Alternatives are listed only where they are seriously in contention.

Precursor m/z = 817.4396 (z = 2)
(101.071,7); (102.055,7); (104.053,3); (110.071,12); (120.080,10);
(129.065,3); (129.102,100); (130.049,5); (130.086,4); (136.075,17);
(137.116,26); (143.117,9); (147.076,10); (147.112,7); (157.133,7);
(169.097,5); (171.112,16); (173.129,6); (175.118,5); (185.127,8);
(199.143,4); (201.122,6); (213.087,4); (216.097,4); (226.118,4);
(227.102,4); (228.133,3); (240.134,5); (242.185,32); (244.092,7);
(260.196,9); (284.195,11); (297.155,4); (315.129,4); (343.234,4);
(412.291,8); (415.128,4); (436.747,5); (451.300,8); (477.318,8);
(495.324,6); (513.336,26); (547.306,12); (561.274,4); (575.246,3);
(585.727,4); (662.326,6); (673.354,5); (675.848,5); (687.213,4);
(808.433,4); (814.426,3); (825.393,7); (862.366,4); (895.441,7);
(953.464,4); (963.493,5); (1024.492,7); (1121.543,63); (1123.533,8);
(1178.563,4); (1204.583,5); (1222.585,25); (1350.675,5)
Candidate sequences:
- GLLKTPAQYDASELK | 0.99
PTMs: none | Molecular formula: C73H120N18O24 | Calculated monoisotopic mass: 1632.8723 Da | Precursor error: -4.7 ppm | Share of listed intensity explained: 67% | Bonds covered: 11 of 14
Marked peaks: y1 (147.112), y2 (260.196), y5 (547.306), y6 (662.326), y7 (825.393), y8 (953.464), y9 (1024.492), y10 (1121.543), y10^2 (561.274), y11 (1222.585), y12 (1350.675), y12^2 (675.848), b2 (171.112), b3 (284.195), b4 (412.291), b5 (513.336), y1-H2O (129.102), y1-NH3 (130.086), y2-H2O (242.185), y11-H2O (1204.583), b5-H2O (495.324), a2 (143.117), parent-H2O^2 (808.433), int PA (169.097), int PAQ (297.155), int LKT (343.234), int PAQYD (575.246), immonium Q (101.071), immonium E (102.055), immonium Y (136.075)

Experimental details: The sample analysed here came from Homo sapiens. Sample details: material: cell lysate; method: SILAC, Q Exactive; silac pair: MCF-10A vs MCF-7. Fragmentation: HCD.